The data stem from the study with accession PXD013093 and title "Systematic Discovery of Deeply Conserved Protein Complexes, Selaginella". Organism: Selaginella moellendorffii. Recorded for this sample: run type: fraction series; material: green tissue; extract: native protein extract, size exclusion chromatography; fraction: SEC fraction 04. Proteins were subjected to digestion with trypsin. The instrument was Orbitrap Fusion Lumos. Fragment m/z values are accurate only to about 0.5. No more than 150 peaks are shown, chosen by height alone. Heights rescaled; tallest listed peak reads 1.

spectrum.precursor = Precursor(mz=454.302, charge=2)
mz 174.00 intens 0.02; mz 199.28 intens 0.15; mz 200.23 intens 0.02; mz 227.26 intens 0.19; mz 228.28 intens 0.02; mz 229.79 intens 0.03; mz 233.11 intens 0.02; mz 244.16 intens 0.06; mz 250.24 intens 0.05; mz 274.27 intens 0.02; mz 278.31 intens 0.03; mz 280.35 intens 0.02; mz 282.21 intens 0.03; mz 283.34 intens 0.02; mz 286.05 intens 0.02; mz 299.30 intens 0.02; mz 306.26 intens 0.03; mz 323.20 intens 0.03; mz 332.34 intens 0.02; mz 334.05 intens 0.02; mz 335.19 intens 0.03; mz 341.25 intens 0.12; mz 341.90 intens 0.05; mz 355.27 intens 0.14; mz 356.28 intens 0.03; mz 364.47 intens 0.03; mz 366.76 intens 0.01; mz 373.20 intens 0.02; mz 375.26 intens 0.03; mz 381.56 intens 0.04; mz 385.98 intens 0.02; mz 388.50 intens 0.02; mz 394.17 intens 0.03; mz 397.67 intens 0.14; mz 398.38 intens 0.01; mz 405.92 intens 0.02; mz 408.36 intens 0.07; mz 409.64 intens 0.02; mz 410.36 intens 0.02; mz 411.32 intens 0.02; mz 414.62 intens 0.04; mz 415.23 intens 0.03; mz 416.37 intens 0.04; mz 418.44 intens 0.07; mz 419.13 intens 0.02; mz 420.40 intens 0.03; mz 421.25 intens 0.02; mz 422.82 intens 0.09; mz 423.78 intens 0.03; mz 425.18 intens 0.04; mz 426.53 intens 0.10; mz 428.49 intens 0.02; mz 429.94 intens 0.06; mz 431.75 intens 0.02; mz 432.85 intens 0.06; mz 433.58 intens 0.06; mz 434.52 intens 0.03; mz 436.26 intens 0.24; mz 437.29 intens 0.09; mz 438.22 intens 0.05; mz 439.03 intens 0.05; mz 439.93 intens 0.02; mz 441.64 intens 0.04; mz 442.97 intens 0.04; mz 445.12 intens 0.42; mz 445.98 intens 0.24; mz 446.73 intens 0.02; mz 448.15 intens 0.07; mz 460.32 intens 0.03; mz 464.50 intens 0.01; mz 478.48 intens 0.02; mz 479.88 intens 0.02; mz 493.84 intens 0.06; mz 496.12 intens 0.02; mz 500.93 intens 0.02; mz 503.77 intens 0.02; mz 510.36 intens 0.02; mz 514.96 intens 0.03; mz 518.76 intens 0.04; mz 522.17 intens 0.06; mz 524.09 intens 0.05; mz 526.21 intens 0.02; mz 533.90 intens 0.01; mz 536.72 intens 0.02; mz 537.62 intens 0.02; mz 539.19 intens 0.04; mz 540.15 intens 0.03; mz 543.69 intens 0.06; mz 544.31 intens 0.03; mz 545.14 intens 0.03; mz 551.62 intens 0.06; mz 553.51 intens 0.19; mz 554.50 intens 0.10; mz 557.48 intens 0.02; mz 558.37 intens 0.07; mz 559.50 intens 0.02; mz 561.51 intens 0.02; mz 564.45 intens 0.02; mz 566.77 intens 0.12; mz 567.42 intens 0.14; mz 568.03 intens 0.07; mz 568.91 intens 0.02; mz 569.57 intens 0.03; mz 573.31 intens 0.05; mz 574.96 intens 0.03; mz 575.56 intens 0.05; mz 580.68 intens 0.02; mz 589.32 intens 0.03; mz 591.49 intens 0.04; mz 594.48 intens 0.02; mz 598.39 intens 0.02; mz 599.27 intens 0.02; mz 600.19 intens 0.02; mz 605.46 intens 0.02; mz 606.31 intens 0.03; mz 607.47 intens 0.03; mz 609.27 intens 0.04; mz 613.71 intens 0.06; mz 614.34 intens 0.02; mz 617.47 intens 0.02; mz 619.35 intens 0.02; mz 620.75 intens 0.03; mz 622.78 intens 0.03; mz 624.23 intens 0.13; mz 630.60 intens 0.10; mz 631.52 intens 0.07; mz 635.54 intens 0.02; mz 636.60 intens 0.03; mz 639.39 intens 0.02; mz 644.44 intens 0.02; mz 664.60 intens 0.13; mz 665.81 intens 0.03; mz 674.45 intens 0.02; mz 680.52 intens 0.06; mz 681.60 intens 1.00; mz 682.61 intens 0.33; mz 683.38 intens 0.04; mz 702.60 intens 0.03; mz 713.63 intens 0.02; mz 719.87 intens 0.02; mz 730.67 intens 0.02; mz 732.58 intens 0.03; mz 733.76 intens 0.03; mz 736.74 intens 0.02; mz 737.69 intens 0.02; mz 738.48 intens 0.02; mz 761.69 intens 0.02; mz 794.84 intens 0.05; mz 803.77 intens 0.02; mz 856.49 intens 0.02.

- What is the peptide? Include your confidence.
  1. LLQVPLPK (high, 90%)

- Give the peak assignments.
  a(2) at 199.28, b(2) at 227.26, y(6)^2+ at 341.25, b(3) at 355.27, b(3) iso1 at 356.28, precursor-H2O^2+ at 445.12, y(5) at 553.51, y(5) iso1 at 554.50, b(6) at 664.60, y(6) at 681.60, y(6) iso1 at 682.61

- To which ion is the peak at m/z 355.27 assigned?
  Identity of m/z 355.27: b(3) - the first 3 residues (LLQ), charge 1+.

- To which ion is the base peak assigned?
  The m/z 681.60 peak is y(6), meaning the last 6 residues (QVPLPK), charge 1+.

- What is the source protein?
  Auxin transport protein BIG (BIG1-1, D8QVR5), residues 2154 to 2161; it is shared, with other genes numbering 1.

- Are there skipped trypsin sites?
  No missed cleavages.